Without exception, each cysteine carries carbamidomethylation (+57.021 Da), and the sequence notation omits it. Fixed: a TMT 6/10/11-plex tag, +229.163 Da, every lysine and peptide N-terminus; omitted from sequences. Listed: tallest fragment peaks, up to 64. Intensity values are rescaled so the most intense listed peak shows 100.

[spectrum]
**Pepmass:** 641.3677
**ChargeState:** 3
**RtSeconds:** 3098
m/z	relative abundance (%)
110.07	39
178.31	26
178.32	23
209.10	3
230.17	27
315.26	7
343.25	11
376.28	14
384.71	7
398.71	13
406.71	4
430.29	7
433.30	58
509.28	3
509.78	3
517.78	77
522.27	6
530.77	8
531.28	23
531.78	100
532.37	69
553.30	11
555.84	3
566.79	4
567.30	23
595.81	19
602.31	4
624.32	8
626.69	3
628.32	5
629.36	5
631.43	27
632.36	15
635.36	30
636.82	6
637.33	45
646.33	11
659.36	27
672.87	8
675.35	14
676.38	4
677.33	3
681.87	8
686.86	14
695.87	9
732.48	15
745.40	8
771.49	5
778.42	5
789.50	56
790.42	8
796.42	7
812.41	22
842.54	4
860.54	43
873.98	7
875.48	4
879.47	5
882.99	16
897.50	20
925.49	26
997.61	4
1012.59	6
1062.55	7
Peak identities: [(110.07, "imm H"), (209.10, "internal HA"), (230.17, "whole tag"), (315.26, "a1"), (343.25, "b1"), (376.28, "y1"), (406.71, "b6(2+)"), (430.29, "b2"), (433.30, "y2"), (531.78, "b8(2+)"), (532.37, "y3"), (555.84, "y9(2+)"), (567.30, "b9(2+)"), (595.81, "b10(2+)"), (631.43, "y4"), (635.36, "precursor-H2O(3+)"), (637.33, "b11-H2O(2+)"), (646.33, "b11(2+)"), (659.36, "b5"), (686.86, "b12-H2O(2+)"), (695.87, "b12(2+)"), (732.48, "y5"), (745.40, "b13(2+)"), (771.49, "y6-H2O"), (789.50, "y6"), (790.42, "y14(2+)"), (812.41, "b6"), (842.54, "y7-H2O"), (860.54, "y7"), (897.50, "a7"), (925.49, "b7"), (997.61, "y8"), (1062.55, "b8")]
Best match: LSGGDH(ox)IHAGTVVGK [moderate]

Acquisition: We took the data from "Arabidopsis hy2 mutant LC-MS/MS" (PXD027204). The sample originates from Arabidopsis thaliana. Experimental condition: strain: Col-4; material: seedlings; genotype: wild type; medium: half-strength Murashige and Skoog, 1% sucrose, agar; fraction: 5. Proteins were digested with trypsin. Instrument and fragmentation method: Orbitrap Fusion Lumos, HCD.